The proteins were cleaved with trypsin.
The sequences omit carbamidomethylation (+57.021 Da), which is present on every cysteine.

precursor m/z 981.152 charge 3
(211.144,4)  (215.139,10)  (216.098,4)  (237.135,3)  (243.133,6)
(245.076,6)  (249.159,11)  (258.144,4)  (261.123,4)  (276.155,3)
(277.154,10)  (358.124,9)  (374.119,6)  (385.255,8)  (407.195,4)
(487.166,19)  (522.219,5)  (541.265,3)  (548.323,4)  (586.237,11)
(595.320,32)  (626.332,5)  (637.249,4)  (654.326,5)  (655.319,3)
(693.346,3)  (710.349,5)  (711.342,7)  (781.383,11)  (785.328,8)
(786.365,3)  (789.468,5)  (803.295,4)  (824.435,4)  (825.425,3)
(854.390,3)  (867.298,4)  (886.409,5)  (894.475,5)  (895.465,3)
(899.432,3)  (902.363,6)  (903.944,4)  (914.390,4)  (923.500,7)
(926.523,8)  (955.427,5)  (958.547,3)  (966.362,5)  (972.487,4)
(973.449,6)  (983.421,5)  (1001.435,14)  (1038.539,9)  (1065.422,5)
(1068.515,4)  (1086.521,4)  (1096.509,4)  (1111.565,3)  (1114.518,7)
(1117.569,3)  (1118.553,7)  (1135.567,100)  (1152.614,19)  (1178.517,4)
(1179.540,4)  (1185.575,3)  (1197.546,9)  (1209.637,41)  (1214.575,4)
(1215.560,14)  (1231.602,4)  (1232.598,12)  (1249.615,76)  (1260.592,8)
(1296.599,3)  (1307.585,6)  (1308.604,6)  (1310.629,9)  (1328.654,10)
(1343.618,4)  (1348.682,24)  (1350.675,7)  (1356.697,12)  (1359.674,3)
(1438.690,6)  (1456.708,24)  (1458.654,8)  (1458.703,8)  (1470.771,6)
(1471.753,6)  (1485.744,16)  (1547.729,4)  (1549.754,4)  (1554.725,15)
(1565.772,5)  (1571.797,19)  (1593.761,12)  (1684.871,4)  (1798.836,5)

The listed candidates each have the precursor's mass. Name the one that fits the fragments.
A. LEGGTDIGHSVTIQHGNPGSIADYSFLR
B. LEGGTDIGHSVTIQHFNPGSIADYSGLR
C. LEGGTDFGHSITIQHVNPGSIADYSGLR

Best fit: C
Matches among the b and y ions: 1 for A, 9 for B and 18 for C.

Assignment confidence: 99%
Peak assignments: {"a2": 215.139, "internal GGT": 216.098, "internal HV": 237.135, "b2": 243.133, "internal GSI": 258.144, "internal PGSIAD": 541.265, "y5": 595.320, "y6": 710.349, "y7": 781.383, "a9": 886.409, "y8": 894.475, "b17(2+)": 903.944, "b9": 914.390, "b10-H2O": 983.421, "b10": 1001.435, "a11": 1086.521, "b11-H2O": 1096.509, "y21(2+)": 1111.565, "b11": 1114.518, "y11-H2O": 1117.569, "y11-NH3": 1118.553, "y11": 1135.567, "b12-H2O": 1197.546, "b12": 1215.560, "y12-H2O": 1231.602, "y12-NH3": 1232.598, "y12": 1249.615, "b13-H2O": 1310.629, "b13": 1328.654, "y13": 1348.682, "b14-H2O": 1438.690, "b14": 1456.708, "y14": 1485.744, "a15": 1565.772, "b15": 1593.761}